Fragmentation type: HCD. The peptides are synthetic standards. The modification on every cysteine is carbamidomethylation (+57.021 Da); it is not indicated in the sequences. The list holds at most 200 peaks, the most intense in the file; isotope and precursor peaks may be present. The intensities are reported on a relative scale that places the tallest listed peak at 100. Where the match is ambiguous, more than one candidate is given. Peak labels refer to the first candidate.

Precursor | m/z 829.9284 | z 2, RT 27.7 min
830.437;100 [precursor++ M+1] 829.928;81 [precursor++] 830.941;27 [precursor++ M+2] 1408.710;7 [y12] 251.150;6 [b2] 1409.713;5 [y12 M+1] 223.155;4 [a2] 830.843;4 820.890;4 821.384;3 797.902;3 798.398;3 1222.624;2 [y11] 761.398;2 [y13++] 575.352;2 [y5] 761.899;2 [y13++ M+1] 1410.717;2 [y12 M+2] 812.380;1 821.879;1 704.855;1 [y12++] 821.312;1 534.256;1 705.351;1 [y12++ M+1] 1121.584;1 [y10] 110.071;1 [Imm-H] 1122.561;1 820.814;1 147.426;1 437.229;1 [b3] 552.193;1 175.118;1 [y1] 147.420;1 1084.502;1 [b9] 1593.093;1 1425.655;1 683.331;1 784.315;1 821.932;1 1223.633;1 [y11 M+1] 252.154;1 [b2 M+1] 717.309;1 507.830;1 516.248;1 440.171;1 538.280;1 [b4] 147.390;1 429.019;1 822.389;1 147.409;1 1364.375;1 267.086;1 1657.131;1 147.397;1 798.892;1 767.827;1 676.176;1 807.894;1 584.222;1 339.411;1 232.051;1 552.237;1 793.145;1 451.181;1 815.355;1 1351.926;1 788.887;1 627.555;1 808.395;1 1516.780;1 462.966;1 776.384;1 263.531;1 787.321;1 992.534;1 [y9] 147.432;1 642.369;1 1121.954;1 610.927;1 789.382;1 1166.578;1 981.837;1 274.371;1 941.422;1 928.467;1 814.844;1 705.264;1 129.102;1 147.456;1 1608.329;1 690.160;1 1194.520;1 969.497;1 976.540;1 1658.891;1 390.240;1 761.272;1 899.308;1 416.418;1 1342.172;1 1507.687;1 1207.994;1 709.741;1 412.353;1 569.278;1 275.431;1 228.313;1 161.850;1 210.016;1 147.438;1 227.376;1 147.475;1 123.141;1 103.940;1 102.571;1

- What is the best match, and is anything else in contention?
  HIWTESSKDLSISR
Probability: 99%

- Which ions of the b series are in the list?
  b2, b3, b4 and b9.

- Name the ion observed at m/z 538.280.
  For m/z 538.280, the assignment is b4: the first 4 residues (HIWT), charge 1+.

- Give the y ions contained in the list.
  y1, y5, y9, y10, y11, y12 and y13.